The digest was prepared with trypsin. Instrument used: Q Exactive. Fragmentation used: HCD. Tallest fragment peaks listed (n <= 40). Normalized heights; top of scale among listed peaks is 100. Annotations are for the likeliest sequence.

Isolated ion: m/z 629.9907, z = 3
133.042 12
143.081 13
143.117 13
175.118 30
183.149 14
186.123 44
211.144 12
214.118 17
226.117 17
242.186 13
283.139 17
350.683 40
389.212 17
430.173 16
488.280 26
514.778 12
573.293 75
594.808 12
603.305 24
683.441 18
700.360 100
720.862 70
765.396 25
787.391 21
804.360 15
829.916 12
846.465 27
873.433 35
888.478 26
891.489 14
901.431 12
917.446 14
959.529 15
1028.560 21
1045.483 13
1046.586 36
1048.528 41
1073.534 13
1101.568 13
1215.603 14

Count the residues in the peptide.
17 residues long.

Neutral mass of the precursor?
Multiplying (m/z − 1.00728) by 3 gives a neutral mass of 1886.950 Da.

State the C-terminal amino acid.
R (arginine).

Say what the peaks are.
175.118 [y1], 389.212 [y3], 488.280 [y4], 603.305 [y5], 700.360 [y6], 350.683 [y6²⁺], 787.391 [y7], 901.431 [y8], 1045.483 [y10], 242.186 [b2], 683.441 [b6], 1101.568 [b10], 594.808 [b11²⁺], 133.042 [C(cam) immonium]

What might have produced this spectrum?
1) KLLQSLC[+57.0215]SGNSPDVVDR [very strong, 99%]

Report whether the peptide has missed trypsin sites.
Cleavage was missed after K1, for a total of 1.

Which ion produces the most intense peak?
The peak at m/z 700.360 comes from y6, that is, the last 6 residues (PDVVDR), charge 1+.

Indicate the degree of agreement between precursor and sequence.
The calculated value is m/z 629.9913, and the resulting error is -0.9 ppm.